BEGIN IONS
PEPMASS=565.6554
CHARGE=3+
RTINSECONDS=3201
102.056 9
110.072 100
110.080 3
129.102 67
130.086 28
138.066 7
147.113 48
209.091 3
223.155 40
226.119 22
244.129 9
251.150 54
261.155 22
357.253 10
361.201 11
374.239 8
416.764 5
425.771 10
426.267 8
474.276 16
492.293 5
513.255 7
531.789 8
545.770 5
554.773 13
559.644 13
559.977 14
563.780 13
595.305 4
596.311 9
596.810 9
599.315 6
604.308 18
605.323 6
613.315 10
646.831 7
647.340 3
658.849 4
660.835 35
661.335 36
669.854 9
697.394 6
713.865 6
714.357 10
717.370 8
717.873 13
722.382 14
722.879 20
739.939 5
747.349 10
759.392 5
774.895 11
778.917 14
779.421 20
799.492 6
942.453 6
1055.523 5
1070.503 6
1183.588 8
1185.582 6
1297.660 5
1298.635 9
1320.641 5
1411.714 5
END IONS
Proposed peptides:
1. ESSIRSVHETVLPIK	confident, 99%
Modified residues: none
Molecular formula: C74H127N21O24
Monoisotopic mass: 1693.9363 Da
Observed mass: 1693.944 Da
Order not shown by the fragments: E1-S2, S3-V7, P13-I14
Interpreted peaks: imm H (110.072), y1-H2O+ (129.102), y1+ (147.113), b12-NH3++ (661.335), y1-NH3+ (130.086), b11-H2O++ (604.308), p-NH3+++ (559.977), b10++ (563.780), b10-H2O++ (554.773), p-H2O+++ (559.644), y3+ (357.253), b11++ (613.315), a1+ (102.056), b12++ (669.854), b9++ (513.255), y7+ (799.492), b7+ (759.392), y13++ (739.939)

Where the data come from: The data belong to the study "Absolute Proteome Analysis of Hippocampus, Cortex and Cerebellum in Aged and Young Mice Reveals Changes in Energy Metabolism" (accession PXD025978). The sample originates from Mus musculus. Recorded for this sample: strain: C57BL/10J; extract: SDS lysate, MED FASP LysC and trypsin digest. Protease used: trypsin. Fragment spectra were generated by HCD and measured on Q Exactive HF.